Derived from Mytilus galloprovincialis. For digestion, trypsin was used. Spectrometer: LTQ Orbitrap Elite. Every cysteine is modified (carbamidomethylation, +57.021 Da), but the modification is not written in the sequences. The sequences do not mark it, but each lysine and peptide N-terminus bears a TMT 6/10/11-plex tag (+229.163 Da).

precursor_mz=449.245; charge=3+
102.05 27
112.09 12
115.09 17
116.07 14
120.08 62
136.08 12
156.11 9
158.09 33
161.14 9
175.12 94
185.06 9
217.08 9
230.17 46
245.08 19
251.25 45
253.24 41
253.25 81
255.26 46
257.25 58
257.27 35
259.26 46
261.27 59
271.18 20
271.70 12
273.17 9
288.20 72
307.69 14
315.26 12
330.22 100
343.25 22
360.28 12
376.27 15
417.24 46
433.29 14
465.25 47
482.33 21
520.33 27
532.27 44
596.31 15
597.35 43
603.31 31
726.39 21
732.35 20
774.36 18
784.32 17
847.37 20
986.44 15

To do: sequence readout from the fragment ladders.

With a charge of 3+, the precursor at m/z 449.245 amounts to 1344.713 Da as a neutral molecule.

For the y series, read from the C-terminus and start from water plus a proton (19.018):
y1 175.12: +156.10 = R
y2 288.20: +113.08 = L/I
y3 417.24: +129.04 = E
y4 532.27: +115.03 = D
y5 603.31: +71.04 = A
y6 732.35: +129.04 = E
y7 847.37: +115.02 = D
From the final y ion to the whole peptide (MH+): 498.35 = a gap that may be L/I + R, after taking off the terminal +229.16 (this step gives no order)

Putting the steps together: [498.35]DEADELR. This is not a full sequence. I and L are not distinguished.

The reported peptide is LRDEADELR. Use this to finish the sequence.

[TMT6plex]-LR weighs 498.348, for the gap of 498.35.
Total: 1344.720 Da calculated, 1344.713 Da from the precursor.

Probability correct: 0.99
Interpreted peaks:
y1: 175.12
y2: 288.20
y3: 417.24
y4: 532.27
y5: 603.31
y6: 732.35
y7: 847.37
b1: 343.25
b3++: 307.69
b6++: 465.25
y1-NH3: 158.09
y2-NH3: 271.18
y8-NH3: 986.44
b2-NH3: 482.33
b3-NH3: 597.35
b4-NH3: 726.39
a1: 315.26
immonium E: 102.05
immonium R-NH3: 112.09
intact tag: 230.17